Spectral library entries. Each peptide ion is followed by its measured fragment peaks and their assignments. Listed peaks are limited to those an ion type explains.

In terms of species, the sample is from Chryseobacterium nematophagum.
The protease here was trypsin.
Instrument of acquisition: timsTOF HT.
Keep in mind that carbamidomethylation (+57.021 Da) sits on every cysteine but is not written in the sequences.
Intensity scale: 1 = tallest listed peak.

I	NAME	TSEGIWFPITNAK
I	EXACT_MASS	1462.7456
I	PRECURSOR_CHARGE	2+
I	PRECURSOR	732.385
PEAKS
274.10;0.026 <int SEG>
300.12;0.040 <b_3-H2O>
306.16;0.011 <int WF-CO>
332.19;0.023 <y_3>
334.15;0.015 <int WF>
357.14;0.062 <b_4-H2O>
375.15;0.167 <b_4>
387.19;0.025 <int SEGI>
416.21;0.018 <y_4-NH3>
426.24;0.015 <int PITN>
433.24;0.119 <y_4>
460.24;0.203 <a_5>
470.23;0.080 <b_5-H2O>
486.24;0.018 <int EGIW>
488.24;0.111 <b_5>
497.27;0.033 <int PITNA>
546.33;0.026 <y_5>
625.37;0.024 <y_6-H2O>
626.35;0.041 <y_6-NH3>
643.38;0.915 <y_6>
646.32;0.060 <a_6>
656.30;0.056 <b_6-H2O>
674.32;0.092 <b_6>
723.38;0.013 <prec-H2O++>
772.43;0.026 <y_7-H2O>
773.42;0.015 <y_7-NH3>
790.45;0.631 <y_7>
793.39;0.032 <a_7>
803.37;0.030 <b_7-H2O>
821.38;0.064 <b_7>
959.50;0.030 <y_8-NH3>
976.53;1.000 <y_8>
1089.61;0.073 <y_9>
1146.63;0.159 <y_10>
1275.67;0.043 <y_11>
1463.76;0.025 <prec>
Assignment confidence: confident, 99%

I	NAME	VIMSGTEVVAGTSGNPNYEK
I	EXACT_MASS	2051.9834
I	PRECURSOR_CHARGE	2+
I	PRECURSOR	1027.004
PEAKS
213.16;0.036 <b_2>
276.15;0.038 <y_2>
344.20;0.035 <b_3>
439.22;0.123 <y_3>
470.24;0.038 <b_5-H2O>
553.26;0.066 <y_4>
571.29;0.138 <b_6-H2O>
589.30;0.107 <b_6>
650.32;0.872 <y_5>
700.34;0.317 <b_7-H2O>
718.34;0.370 <b_7>
764.36;0.108 <y_6>
789.42;0.116 <a_8>
799.40;0.217 <b_8-H2O>
817.41;0.740 <b_8>
821.38;0.170 <y_7>
846.40;0.050 <y_17-H2O++>
855.42;0.145 <y_17++>
888.48;0.056 <a_9>
898.47;0.033 <b_9-H2O>
908.42;0.369 <y_8>
911.92;0.036 <y_18-H2O++>
916.48;0.518 <b_9>
977.47;0.090 <y_19++>
987.52;0.223 <b_10>
1009.46;0.103 <y_9>
1044.54;0.067 <b_11>
1048.47;0.106 <y_10-H2O>
1049.45;0.046 <y_10-NH3>
1066.48;0.711 <y_10>
1119.50;0.050 <y_11-H2O>
1137.52;1.000 <y_11>
1145.60;0.073 <b_12>
1236.58;0.745 <y_12>
1335.66;0.110 <y_13>
1464.69;0.070 <y_14>
1565.73;0.062 <y_15>
1840.85;0.333 <y_18>
2053.00;0.484 <prec>
Assignment confidence: confident, 99%

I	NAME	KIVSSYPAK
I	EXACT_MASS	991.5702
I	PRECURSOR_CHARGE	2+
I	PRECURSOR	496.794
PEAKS
300.19;0.012 <int IVS>
315.20;0.205 <y_3>
320.12;0.021 <int SSY-H2O>
323.24;0.027 <b_3-H2O>
324.23;0.015 <b_3-NH3>
338.13;0.014 <int SSY>
341.26;0.010 <b_3>
419.20;0.033 <int SYPA>
428.29;0.012 <b_4>
478.27;0.092 <y_4>
515.32;0.038 <b_5>
565.30;0.084 <y_5>
650.39;0.060 <a_6>
652.33;0.343 <y_6>
660.37;0.041 <b_6-H2O>
661.35;0.029 <b_6-NH3>
678.38;0.114 <b_6>
733.39;0.035 <y_7-H2O>
751.40;1.000 <y_7>
818.48;0.019 <a_8>
828.46;0.015 <b_8-H2O>
829.44;0.012 <b_8-NH3>
846.48;0.055 <b_8>
864.49;0.302 <y_8>
992.58;0.233 <prec>
Assignment confidence: confident, 99%

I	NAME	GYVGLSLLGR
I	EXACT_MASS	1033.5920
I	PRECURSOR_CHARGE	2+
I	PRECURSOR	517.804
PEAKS
320.16;0.015 <b_3>
345.23;0.017 <y_3>
349.19;0.013 <a_4>
377.18;0.020 <b_4>
458.30;0.024 <y_4>
509.30;0.010 <prec-NH3++>
545.34;0.354 <y_5>
658.43;0.104 <y_6>
697.44;0.018 <y_7-H2O>
698.42;0.012 <y_7-NH3>
715.45;1.000 <y_7>
797.49;0.017 <y_8-NH3>
814.51;0.332 <y_8>
Assignment confidence: confident, 99%

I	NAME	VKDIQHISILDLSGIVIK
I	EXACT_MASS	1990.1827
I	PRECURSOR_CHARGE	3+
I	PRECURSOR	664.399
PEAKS
361.21;0.033 <b_6++>
439.25;0.026 <b_4-NH3>
461.27;0.043 <b_8++>
508.79;0.028 <b_9-H2O++>
517.80;0.158 <b_9++>
529.37;0.061 <y_5>
574.35;0.108 <b_10++>
616.40;0.107 <y_6>
631.85;0.034 <b_11++>
704.42;0.034 <y_13++>
721.40;0.061 <b_6>
729.49;0.052 <y_7>
751.43;0.037 <b_14-H2O++>
759.95;0.030 <y_14-NH3++>
808.47;0.036 <b_15-NH3++>
834.49;0.063 <b_7>
844.51;0.117 <y_8>
957.60;0.076 <y_9>
958.61;0.081 <y_9 isotope>
1157.72;0.084 <y_11>
1375.79;0.059 <b_12>
1764.02;0.190 <y_16>
1991.20;1.000 <prec>
Assignment confidence: confident, 99%

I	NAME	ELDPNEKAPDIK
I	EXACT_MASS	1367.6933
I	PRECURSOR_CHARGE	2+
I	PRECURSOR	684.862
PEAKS
260.19;0.056 <y_2>
340.15;0.056 <b_3-H2O>
375.22;0.011 <y_3>
397.21;0.011 <int APDI>
456.17;0.016 <int DPNE>
469.24;0.029 <int PNEK>
472.28;0.095 <y_4>
497.27;0.010 <y_9-H2O++>
525.31;0.020 <y_5-H2O>
540.28;0.035 <int PNEKA>
543.32;0.048 <y_5>
620.33;0.037 <y_11++>
671.41;0.068 <y_6>
675.85;0.148 <prec-H2O++>
680.29;0.036 <b_6-H2O>
698.30;0.033 <b_6>
800.45;0.038 <y_7>
879.42;0.038 <b_8-H2O>
880.41;0.010 <b_8-NH3>
897.43;0.073 <b_8>
914.50;0.021 <y_8>
993.53;0.023 <y_9-H2O>
994.53;0.048 <y_9-NH3>
1011.55;0.596 <y_9>
1081.52;0.012 <a_10>
1091.50;0.048 <b_10-H2O>
1109.52;0.106 <b_10>
1126.58;0.194 <y_10>
1222.60;0.029 <b_11>
1368.70;1.000 <prec>
Assignment confidence: confident, 99%